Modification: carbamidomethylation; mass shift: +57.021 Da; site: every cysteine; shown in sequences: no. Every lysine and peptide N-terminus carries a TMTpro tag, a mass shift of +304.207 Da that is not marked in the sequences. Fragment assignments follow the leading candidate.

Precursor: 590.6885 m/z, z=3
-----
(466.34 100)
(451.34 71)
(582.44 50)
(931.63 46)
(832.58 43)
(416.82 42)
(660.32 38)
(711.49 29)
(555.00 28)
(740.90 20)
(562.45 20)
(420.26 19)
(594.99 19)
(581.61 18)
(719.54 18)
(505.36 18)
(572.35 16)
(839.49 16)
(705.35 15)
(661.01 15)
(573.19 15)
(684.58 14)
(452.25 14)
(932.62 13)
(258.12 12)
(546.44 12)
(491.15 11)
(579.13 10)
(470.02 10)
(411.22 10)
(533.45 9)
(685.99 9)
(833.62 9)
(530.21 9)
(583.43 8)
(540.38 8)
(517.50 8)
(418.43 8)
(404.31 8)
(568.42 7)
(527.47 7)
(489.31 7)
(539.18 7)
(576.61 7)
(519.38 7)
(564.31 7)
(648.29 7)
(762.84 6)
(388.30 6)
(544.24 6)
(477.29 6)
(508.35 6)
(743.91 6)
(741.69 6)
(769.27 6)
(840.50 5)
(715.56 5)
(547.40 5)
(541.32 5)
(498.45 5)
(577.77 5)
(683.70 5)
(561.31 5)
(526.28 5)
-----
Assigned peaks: b1 at 404.31; b5++ at 416.82; y4++ at 420.26; y1 at 451.34; y1 isotope at 452.25; b6++ at 466.34; y5++ at 470.02; y6++ at 526.28; y2 at 582.44; y2 isotope at 583.43; b8++ at 594.99; b9++ at 660.32; y3 at 711.49; b4 at 719.54; b5 at 832.58; b5 isotope at 833.62; y4 at 839.49; y4 isotope at 840.50; b6 at 931.63; b6 isotope at 932.62
Peptide call: VLAMLVQEMK
Confidence in the match: almost certain, 99%
PTMs: only the fixed ones | Formula: C67[13C]14H142N14[15N]4O20S2 | Theoretical neutral mass: 1769.0440 Da | Precursor error: -0.2 ppm | Backbone bonds with an ion: 7 of 9 | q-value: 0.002 | Neutral mass: 1769.044 Da | Residues whose order the peaks leave open: L2-M4

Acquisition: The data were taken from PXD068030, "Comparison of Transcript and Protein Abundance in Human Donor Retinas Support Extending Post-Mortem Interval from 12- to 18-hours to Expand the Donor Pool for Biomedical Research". The sample derives from Homo sapiens. The sample: material: retina (macular punch inferior to fovea); mixed in multiplex: post-mortem interval 12 h and 18 h, 7 donors; fraction: high pH fraction 40% acetonitrile. Proteolysis: trypsin. The instrument in this experiment was Orbitrap Eclipse; ions were fragmented by CID. Fragment tolerance: 0.5 m/z.